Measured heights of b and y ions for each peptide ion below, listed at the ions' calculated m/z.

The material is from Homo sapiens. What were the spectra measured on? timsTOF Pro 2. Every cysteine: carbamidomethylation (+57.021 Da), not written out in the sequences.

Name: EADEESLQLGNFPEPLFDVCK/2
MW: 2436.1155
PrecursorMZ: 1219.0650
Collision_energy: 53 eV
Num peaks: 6
521.239 73 y(4)
661.231 52 b(6)
774.315 39 b(7)
878.444 100 y(7)
902.374 74 b(8)
1104.539 53 y(9)

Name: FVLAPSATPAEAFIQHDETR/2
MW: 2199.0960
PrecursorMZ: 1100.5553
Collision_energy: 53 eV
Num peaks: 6
247.144 90 b(2)
360.228 83 b(3)
657.295 100 y(5)
884.488 70 b(9)
898.438 58 y(7)
1302.673 84 b(13)

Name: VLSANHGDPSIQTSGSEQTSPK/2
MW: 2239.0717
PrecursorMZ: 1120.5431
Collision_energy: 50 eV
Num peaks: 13
432.245 40 y(4)
560.304 56 y(5)
622.331 58 b(6)
679.352 26 b(7)
776.378 31 y(7)
794.379 100 b(8)
833.400 25 y(8)
1021.480 63 y(10)
1091.548 58 b(11)
1219.607 77 b(12)
1320.654 62 b(13)
1446.707 28 y(14)
1551.740 26 b(16)

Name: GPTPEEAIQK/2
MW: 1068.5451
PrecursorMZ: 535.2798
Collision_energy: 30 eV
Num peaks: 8
388.255 68 y(3)
459.293 47 y(4)
588.335 78 y(5)
682.304 48 b(7)
717.378 46 y(6)
795.388 38 b(8)
814.430 100 y(7)
915.478 51 y(8)

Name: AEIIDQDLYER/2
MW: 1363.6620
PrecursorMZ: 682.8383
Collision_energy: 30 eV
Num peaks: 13
201.087 59 b(2)
314.171 34 b(3)
427.255 36 b(4)
467.225 42 y(3)
542.282 44 b(5)
580.309 46 y(4)
695.336 20 y(5)
785.368 38 b(7)
823.394 100 y(6)
898.452 37 b(8)
938.421 80 y(7)
1051.505 40 y(8)
1164.589 18 y(9)

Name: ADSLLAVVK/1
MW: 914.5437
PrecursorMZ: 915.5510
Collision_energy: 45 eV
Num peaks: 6
416.287 40 y(4)
500.271 100 b(5)
529.371 88 y(5)
571.309 53 b(6)
670.377 43 b(7)
769.445 35 b(8)

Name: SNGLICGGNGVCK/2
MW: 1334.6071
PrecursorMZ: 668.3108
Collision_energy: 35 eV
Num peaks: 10
307.143 27 y(2)
372.188 51 b(4)
463.233 10 y(4)
577.276 37 y(5)
634.298 41 y(6)
691.319 100 y(7)
851.350 98 y(8)
964.434 51 y(9)
1077.518 18 y(10)
1134.539 38 y(11)

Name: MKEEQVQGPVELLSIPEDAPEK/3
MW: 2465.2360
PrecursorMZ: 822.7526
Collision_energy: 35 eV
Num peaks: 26
373.208 13 y(3)
444.245 15 y(4)
518.228 18 b(4)
549.787 28 y(10)²⁺
559.272 10 y(5)
606.330 32 y(11)²⁺
628.303 36 b(11)²⁺
646.286 26 b(5)
670.851 16 y(12)²⁺
684.845 18 b(12)²⁺
688.315 14 y(6)
745.355 13 b(6)
784.903 34 b(14)²⁺
785.368 100 y(7)
797.422 22 y(15)²⁺
873.413 12 b(7)
898.452 28 y(8)
930.435 16 b(8)
985.484 18 y(9)
1047.525 16 b(19)²⁺
1096.051 23 b(20)²⁺
1098.568 14 y(10)
1126.556 10 b(10)
1211.652 25 y(11)
1255.599 18 b(11)
1536.816 5 y(14)